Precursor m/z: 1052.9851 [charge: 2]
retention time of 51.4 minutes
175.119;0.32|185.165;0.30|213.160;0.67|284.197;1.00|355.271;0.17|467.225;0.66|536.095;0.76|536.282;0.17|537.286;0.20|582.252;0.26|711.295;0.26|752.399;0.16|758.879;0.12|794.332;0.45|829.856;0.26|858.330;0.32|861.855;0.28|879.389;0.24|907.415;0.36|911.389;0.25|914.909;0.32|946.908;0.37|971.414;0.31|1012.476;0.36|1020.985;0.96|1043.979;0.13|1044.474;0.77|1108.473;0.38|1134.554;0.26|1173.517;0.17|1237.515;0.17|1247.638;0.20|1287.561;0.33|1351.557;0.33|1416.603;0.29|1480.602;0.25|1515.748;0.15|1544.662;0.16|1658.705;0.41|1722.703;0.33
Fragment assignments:
| m/z | ion |
|---|---|
| 175.119 | y(1) |
| 185.165 | a(2) |
| 213.160 | b(2) |
| 284.197 | b(3) |
| 467.225 | y(3) |
| 582.252 | y(4) |
| 711.295 | y(5) |
| 794.332 | y(6)-CH4SO |
| 829.856 | y(13)-CH4SO^2+ |
| 858.330 | y(6) |
| 861.855 | y(13)^2+ |
| 879.389 | y(14)-CH4SO^2+ |
| 907.415 | y(7)-CH4SO |
| 911.389 | y(14)^2+ |
| 914.909 | y(15)-CH4SO^2+ |
| 946.908 | y(15)^2+ |
| 971.414 | y(7) |
| 1020.985 | p-CH4SO^2+ |
| 1043.979 | p-H2O^2+ |
| 1044.474 | p-NH3^2+ |
| 1108.473 | y(8) |
| 1134.554 | b(10) |
| 1173.517 | y(9)-CH4SO |
| 1237.515 | y(9) |
| 1247.638 | b(11) |
| 1287.561 | y(10)-CH4SO |
| 1351.557 | y(10) |
| 1416.603 | y(11)-CH4SO |
| 1480.602 | y(11) |
| 1544.662 | y(12)-CH4SO |
| 1658.705 | y(13)-CH4SO |
| 1722.703 | y(13) |
First choice: VLAVNQENEHLM[Oxidation]EDYER
Confidence in the match: 99%
Molecular formula: C88H137N25O33S
Monoisotopic mass: 2103.9531 Da
Intensity explained: 85%
Bonds covered: 13 of 16
From protein: Alpha-actinin-4 (Actn4, P57780)
Residues: 285-301
Organism: Mus musculus
Precursor neutral mass: 2103.956 Da

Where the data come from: The sample comes from Mus musculus. Experimental condition: strain: Min6; material: pancreatic beta cell line cells; treatment: anti-Flag pull-down; extract: Flag immunoprecipitation eluate. Digestion of the proteins employed trypsin. Note that the data were acquired on Orbitrap Fusion Lumos with HCD fragmentation.